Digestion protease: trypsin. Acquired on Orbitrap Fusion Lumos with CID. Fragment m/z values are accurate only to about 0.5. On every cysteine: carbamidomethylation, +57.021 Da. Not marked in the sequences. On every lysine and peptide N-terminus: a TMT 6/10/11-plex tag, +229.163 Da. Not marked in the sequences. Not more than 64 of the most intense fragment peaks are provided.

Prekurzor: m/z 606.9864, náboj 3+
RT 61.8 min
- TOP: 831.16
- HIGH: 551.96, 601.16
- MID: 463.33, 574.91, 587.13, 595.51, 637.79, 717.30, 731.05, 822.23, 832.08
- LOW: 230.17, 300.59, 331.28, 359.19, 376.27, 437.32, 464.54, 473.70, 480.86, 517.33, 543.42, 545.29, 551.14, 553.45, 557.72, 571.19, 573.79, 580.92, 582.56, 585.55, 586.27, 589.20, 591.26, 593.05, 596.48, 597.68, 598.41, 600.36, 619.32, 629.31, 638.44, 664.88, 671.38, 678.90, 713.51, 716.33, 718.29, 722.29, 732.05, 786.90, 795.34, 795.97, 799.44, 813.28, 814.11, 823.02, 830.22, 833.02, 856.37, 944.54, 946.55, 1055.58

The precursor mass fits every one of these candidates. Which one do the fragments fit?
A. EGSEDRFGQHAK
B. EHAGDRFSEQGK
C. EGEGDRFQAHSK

C; EGEGDRFQAHSK. The matched b and y ions number 4 for A, 6 for B and 18 for C.

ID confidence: high, 99%
Ion assignments: a1 = 331.28, b1 = 359.19, y1 = 376.27, b6^2+ = 437.32, y2 = 463.33, y6^2+ = 473.70, b3 = 545.29, y7^2+ = 551.96, b8^2+ = 574.91, y3 = 600.36, prec-H2O^3+ = 601.16, y9^2+ = 637.79, y4 = 671.38, b10^2+ = 678.90, b5 = 717.30, b5 iso1 = 718.29, y11^2+ = 731.05, y5 = 799.44, y6 = 946.55